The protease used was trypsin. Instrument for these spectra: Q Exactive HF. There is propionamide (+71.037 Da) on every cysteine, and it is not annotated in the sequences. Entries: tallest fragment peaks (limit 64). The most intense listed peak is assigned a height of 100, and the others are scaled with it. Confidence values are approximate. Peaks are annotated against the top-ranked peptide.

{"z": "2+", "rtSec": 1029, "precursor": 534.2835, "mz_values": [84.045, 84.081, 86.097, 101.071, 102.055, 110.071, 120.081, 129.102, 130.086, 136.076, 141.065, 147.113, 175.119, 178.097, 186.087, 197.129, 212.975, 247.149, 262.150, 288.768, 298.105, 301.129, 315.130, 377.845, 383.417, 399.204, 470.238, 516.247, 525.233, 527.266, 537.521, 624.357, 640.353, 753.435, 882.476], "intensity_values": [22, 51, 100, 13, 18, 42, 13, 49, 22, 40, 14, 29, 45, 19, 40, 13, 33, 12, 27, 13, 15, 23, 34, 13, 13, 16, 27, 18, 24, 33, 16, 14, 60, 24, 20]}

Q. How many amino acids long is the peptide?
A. Residue count: 9.

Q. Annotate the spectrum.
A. {"175.119": "y1 +R", "262.150": "y2 +S", "399.204": "y3 +H", "527.266": "y4 +Q", "640.353": "y5 +L", "753.435": "y6 +L", "882.476": "y7 +E", "186.087": "b2 +AN", "315.130": "b3 +E", "298.105": "b3-NH3", "84.045": "Imm-E-H2O", "86.097": "Imm-L/I", "101.071": "Imm-Q", "102.055": "Imm-E", "110.071": "Imm-H"}

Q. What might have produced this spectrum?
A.
1. ANELLQHSR (0.99)